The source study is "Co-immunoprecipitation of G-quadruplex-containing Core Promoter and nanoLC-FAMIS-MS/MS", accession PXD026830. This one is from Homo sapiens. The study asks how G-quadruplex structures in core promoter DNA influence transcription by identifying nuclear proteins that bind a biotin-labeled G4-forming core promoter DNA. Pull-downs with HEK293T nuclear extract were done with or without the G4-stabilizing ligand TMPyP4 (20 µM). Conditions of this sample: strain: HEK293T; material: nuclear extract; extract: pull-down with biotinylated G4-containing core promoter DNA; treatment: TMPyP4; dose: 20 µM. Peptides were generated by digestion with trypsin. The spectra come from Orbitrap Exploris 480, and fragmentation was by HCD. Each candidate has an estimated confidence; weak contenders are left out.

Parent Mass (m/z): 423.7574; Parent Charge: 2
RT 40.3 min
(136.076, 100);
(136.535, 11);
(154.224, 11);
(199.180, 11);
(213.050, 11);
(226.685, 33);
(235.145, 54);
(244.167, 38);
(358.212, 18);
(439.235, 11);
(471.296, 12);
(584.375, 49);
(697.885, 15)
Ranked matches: {"YVLLNPK": "99%"}
Mass error: -1.0 ppm | Intensity explained: 72% | Bond coverage: 4 of 6 | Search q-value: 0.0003 | Source protein: Ubiquitin carboxyl-terminal hydrolase 36 (USP36, Q9P275) | Position in protein: 60-66 | Species: Homo sapiens | Precursor neutral mass: 845.500 Da
Assignments: immonium Y = 136.076; a2 = 235.145; y2 = 244.167; y3 = 358.212; y4 = 471.296; y5 = 584.375